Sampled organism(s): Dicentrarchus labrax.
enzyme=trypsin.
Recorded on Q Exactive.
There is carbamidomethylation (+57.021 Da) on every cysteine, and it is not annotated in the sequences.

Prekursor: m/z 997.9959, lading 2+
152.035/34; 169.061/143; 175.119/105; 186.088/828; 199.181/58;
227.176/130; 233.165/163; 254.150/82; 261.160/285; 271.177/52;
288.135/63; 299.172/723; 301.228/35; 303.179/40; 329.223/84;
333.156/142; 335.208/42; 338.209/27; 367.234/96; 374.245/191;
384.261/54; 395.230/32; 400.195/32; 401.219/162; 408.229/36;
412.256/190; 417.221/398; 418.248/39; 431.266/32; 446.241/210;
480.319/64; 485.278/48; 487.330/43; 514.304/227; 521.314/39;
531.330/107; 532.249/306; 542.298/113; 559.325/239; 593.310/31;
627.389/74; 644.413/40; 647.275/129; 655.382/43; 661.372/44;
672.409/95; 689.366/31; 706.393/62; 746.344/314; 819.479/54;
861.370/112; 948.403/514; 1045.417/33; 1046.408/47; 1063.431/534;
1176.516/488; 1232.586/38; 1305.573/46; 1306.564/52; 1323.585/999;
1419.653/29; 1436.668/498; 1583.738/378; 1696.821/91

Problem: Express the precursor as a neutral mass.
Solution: With 1.00728 as the proton mass, (m/z − 1.00728) × 2 = 1993.977 Da.

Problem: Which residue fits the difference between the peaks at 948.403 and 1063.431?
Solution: The two peaks differ by 115.028; this matches aspartate (D), residue mass 115.027.

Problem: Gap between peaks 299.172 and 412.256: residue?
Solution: A gap of 113.084 fits leucine or isoleucine (L/I), residue mass 113.084.

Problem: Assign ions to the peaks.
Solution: b2-NH3+ 169.061, y1+ 175.119, b2+ 186.088, internal IL-CO 199.181, internal IL 227.176, internal LF-CO 233.165, internal LF 261.160, a3+ 271.177, b3+ 299.172, y2+ 303.179, internal ILF 374.245, a4+ 384.261, b4-NH3+ 395.230, y3-NH3+ 400.195, internal FIF 408.229, b4+ 412.256, y3+ 417.221, internal ILFI 487.330, internal LFIF 521.314, a5+ 531.330, y4+ 532.249, b5-NH3+ 542.298, b5+ 559.325, a6+ 644.413, y5+ 647.275, b6-NH3+ 655.382, b6+ 672.409, y6+ 746.344, b7+ 819.479, y7+ 861.370, y8+ 948.403, y9-H2O+ 1045.417, y9-NH3+ 1046.408, y9+ 1063.431, y10+ 1176.516, y11-H2O+ 1305.573, y11-NH3+ 1306.564, y11+ 1323.585, y12-NH3+ 1419.653, y12+ 1436.668, y13+ 1583.738, y14+ 1696.821

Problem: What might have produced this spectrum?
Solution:
#1 GQILFIFIDSDVDDNQR: confident, 99%

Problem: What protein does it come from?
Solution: Protein disulfide-isomerase (p4hb, A0A8C4F6Q3), residues 316 to 332 (not unique: other genes encoding it, 1).

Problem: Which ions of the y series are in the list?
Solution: y1, y2, y3, y4, y5, y6, y7, y8, y9, y10, y11, y12, y13 and y14.